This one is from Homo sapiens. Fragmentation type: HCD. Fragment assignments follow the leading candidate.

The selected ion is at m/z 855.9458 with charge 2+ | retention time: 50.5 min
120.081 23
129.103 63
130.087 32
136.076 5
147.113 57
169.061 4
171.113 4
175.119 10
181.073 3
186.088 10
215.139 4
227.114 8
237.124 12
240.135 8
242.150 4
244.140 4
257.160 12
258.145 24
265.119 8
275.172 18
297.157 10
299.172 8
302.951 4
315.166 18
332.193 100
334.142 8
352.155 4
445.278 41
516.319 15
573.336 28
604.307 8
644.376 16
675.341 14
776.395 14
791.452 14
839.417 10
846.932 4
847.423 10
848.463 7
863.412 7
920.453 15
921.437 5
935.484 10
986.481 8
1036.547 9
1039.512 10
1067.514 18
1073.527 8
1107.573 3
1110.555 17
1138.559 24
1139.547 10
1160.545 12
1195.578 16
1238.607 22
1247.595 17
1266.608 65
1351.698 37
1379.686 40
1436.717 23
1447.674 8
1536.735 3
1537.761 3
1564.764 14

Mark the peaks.
* 147.11 = y1
* 275.17 = y2
* 332.19 = y3
* 445.28 = y4
* 516.32 = y5
* 573.34 = y6
* 644.38 = y7
* 791.45 = y8
* 848.46 = y9
* 935.48 = y10
* 1036.55 = y11
* 1107.57 = y12
* 244.14 = b2
* 604.31 = b6
* 675.34 = b7
* 776.40 = b8
* 863.41 = b9
* 920.45 = b10
* 1067.51 = b11
* 1138.56 = b12
* 1195.58 = b13
* 1266.61 = b14
* 1379.69 = b15
* 1436.72 = b16
* 1564.76 = b17
* 129.10 = y1-H2O
* 130.09 = y1-NH3
* 257.16 = y2-H2O
* 258.15 = y2-NH3
* 315.17 = y3-NH3
* 227.11 = b2-NH3
* 1039.51 = a11
* 1110.56 = a12
* 1238.61 = a14
* 1351.70 = a15
* 846.93 = prec-H2O++
* 847.42 = prec-NH3++
* 171.11 = int IG
* 186.09 = int GQ
* 242.15 = int GAI
* 299.17 = int IGQ
* 120.08 = Imm-F

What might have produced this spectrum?
SRATSTATSGFAGAIGQK, near certain, 99%

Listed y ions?
y1, y2, y3, y4, y5, y6, y7, y8, y9, y10, y11 and y12.